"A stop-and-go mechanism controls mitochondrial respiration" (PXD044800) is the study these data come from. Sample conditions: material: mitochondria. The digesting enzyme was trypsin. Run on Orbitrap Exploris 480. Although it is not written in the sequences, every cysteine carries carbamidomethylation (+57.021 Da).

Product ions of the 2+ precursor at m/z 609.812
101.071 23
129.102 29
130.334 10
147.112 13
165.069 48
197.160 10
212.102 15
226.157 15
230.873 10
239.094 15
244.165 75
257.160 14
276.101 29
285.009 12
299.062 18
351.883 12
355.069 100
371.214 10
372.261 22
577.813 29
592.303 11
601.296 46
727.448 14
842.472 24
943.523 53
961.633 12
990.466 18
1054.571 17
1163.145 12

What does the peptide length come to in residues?
Length: 10 residues.

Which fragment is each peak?
147.112  y1 +K
244.165  y2 +P
372.261  y3 +K
727.448  y6 +NLQ
842.472  y7 +D
943.523  y8 +T
276.101  b2 +M(+15.99)Q
129.102  y1-H2O
226.157  y2-H2O
212.102  b2-CH4SO
577.813  parent-CH4SO++
601.296  parent-NH3++
257.160  int. QK
101.071  Imm-Q

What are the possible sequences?
M(+15.99)QTDNLQKPK - confident, 99%